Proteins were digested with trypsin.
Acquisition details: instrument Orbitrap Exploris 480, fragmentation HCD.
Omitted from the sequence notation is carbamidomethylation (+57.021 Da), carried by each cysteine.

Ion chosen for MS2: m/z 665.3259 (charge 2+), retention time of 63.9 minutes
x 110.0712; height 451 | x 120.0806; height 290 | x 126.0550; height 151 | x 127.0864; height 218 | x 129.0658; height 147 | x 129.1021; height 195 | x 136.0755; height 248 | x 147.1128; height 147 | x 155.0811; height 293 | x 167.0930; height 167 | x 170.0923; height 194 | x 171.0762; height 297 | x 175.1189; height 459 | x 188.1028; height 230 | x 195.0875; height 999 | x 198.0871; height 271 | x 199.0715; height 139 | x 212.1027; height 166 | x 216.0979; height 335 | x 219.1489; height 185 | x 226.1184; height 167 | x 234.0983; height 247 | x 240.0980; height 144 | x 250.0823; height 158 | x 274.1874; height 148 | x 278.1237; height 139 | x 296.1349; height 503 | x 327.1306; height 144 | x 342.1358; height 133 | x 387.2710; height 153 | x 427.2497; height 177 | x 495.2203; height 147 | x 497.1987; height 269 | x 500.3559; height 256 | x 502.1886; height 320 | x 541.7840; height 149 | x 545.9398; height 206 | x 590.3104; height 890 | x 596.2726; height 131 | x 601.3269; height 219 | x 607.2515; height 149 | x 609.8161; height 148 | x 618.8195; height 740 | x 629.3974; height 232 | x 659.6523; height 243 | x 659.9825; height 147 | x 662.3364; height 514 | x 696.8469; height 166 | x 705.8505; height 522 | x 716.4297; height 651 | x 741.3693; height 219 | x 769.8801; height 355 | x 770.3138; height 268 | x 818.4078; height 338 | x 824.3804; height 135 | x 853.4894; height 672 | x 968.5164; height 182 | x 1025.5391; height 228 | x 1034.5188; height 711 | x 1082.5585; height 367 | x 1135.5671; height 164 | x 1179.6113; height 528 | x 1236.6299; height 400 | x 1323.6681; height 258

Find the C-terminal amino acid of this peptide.
Lysine [K].

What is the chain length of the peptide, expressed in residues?
Peptide length = 12 residues.

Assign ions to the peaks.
[(147.1128, "y1"), (495.2203, "y4"), (596.2726, "y5"), (824.3804, "y7"), (1034.5188, "y9"), (1135.5671, "y10"), (195.0875, "b2"), (296.1349, "b3"), (129.1021, "y1-18"), (278.1237, "b3-18"), (167.0930, "a2"), (110.0712, "immonium H")]

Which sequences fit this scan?
1) GHTPLDLTCSTK - 0.99
Apparently also in the isolation window: QSSGPGASSGPGGDHSELIVR (3+), giving y1 175.1189, b2 216.0979, y2 274.1874, y3 387.2710, y4 500.3559, y5 629.3974, y6 716.4297, y7 853.4894, y8 968.5164, y9 1025.5391, y10 1082.5585, y11 1179.6113, y12 1236.6299, y13 1323.6681